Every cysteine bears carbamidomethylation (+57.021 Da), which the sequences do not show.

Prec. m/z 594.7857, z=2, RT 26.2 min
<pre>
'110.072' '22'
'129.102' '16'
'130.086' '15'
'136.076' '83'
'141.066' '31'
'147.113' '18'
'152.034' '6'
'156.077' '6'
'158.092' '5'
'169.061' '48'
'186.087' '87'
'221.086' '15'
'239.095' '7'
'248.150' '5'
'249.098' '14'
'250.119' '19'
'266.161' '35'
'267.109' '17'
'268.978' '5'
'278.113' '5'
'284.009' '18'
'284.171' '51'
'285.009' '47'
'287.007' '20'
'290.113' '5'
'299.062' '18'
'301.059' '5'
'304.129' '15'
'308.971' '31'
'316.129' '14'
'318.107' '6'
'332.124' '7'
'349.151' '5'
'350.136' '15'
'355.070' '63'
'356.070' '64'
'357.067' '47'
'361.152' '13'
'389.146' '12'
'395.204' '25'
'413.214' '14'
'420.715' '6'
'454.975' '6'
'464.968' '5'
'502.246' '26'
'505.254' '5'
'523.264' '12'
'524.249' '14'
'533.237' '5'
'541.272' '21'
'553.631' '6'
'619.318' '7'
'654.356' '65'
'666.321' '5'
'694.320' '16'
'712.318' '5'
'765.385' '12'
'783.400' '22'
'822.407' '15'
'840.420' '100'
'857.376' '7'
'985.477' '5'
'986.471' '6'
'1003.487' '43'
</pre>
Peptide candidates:
1. ANYGELQEHK: 0.99
PTMs: none | Molecular formula: C51H77N15O18 | Calculated mass: 1187.5571 Da | Mass error: -0.2 ppm | Protein's organism: Homo sapiens | Neutral mass: 1187.557 Da
Labelled peaks:
- 110.072: immonium H
- 129.102: y1-H2O
- 130.086: y1-NH3
- 136.076: immonium Y
- 147.113: y1
- 158.092: a2
- 169.061: b2-NH3
- 186.087: b2
- 249.098: EH-H2O internal
- 250.119: NY-CO internal
- 266.161: y2-H2O
- 267.109: EH internal
- 278.113: NY internal
- 284.171: y2
- 332.124: b3-NH3
- 349.151: b3
- 350.136: YGE internal
- 389.146: b4-NH3
- 395.204: y3-H2O
- 413.214: y3
- 420.715: y7++
- 502.246: y8++
- 523.264: y4-H2O
- 524.249: y4-NH3
- 541.272: y4
- 654.356: y5
- 765.385: y6-H2O
- 783.400: y6
- 822.407: y7-H2O
- 840.420: y7
- 985.477: y8-H2O
- 986.471: y8-H2O isotope
- 1003.487: y8

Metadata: The sample analysed here came from Homo sapiens. How were the ions fragmented? By HCD.